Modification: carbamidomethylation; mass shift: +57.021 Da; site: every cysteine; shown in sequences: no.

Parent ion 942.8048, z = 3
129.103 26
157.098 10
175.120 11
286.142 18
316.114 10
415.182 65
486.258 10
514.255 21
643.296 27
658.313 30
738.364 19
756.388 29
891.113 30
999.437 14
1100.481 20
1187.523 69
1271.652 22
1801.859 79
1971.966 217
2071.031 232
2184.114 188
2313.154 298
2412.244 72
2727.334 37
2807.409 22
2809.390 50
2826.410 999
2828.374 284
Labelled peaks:
mz,ion
2826.410,p
2313.154,y20
2071.031,y18
1971.966,y17
2184.114,y19
1801.859,y15
2412.244,y21
1187.523,y10
415.182,b4
2727.334,y24
658.313,y11^2
756.388,b7
643.296,b6
129.103,a2
514.255,b5
1100.481,y9
738.364,y6
286.142,b3
999.437,y8
175.120,y1
316.114,int(GEE)
486.258,a5
157.098,b2
Hits:
  VGEEVEIVGIKETQKSTCTGVEMFR - 0.99
Chemical formula: C120H200N32O42S2; Precursor error: -0.5 ppm; Share of listed intensity explained: 86%; Cleavages seen: 15 of 24; Source protein: Elongation factor Tu (tufA, P0A6N3); Protein's organism: Escherichia coli; Observed mass: 2825.393 Da

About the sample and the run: The biological source of the sample is Escherichia coli. Conditions of this sample: strain: chi1488 (minicell-producing); material: minicells (cell poles); extract: anti-GFP pull-down of MS2-GFP-bound RNA, on-bead tryptic digest. Proteins were subjected to digestion with trypsin. Note that the instrument was Q Exactive Plus. These are deconvoluted peaks, so an ion of higher charge, the precursor included, can appear at its 1+ m/z.